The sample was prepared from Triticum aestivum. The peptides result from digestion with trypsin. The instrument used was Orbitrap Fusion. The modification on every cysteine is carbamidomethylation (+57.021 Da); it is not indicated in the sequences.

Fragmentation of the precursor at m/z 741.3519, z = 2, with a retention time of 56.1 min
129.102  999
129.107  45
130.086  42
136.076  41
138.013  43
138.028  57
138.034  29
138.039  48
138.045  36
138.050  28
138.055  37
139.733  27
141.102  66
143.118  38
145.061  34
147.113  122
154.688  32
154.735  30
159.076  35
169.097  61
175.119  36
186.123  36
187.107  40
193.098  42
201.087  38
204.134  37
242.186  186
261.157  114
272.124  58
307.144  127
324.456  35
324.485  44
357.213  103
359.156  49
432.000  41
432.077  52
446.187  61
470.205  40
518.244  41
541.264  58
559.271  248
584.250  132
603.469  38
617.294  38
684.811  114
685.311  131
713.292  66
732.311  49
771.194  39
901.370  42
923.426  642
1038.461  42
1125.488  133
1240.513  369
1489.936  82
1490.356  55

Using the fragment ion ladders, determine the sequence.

A neutral mass of 1480.689 Da follows from the precursor at m/z 741.3519 with charge 2+.

The y series is read from the C-terminus and starts from water plus a proton (19.018):
y1 147.113: +128.095 = K
y2 307.144: +160.031 = C(+57.02)
y3 470.205: +163.061 = Y
y4 584.250: +114.045 = N
y5 713.292: +129.042 = E
y7 923.426: +210.134 = a gap (could be L/I + P, in either order)
y8 1038.461: +115.035 = D
y9 1125.488: +87.027 = S
y10 1240.513: +115.025 = D
The last y ion falls 241.18 short of MH+, which corresponds to a gap (could be K + L/I, in either order)

In the b series, reading runs from the N-terminus and begins at a proton (1.007):
b2 242.186: +241.179 = a gap (could be K + L/I, in either order)
b3 357.213: +115.027 = D
b5 559.271: +202.058 = a gap (could be A + M, or D + S, in either order)

These singly charged ions give only part of the sequence: [241.179]DSD[210.134]ENYCK.

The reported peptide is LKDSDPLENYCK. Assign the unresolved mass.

241.179: LK, 241.179 by calculation
210.134: PL, 210.137 by calculation
Whole peptide: calculated 1480.687 Da, measured 1480.689.

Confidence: almost certain, 99%
Labelled peaks: y1-H2O (129.10), y1-NH3 (130.09), imm. Y (136.08), y1 (147.11), b2 (242.19), y2 (307.14), b3 (357.21), internal-KDSD (446.19), y3 (470.21), b5-H2O (541.26), b5 (559.27), y4 (584.25), internal-PLENY (617.29), y11²⁺ (684.81), y11²⁺+i (685.31), y5 (713.29), y7 (923.43), y8 (1038.46), y9 (1125.49), y10 (1240.51)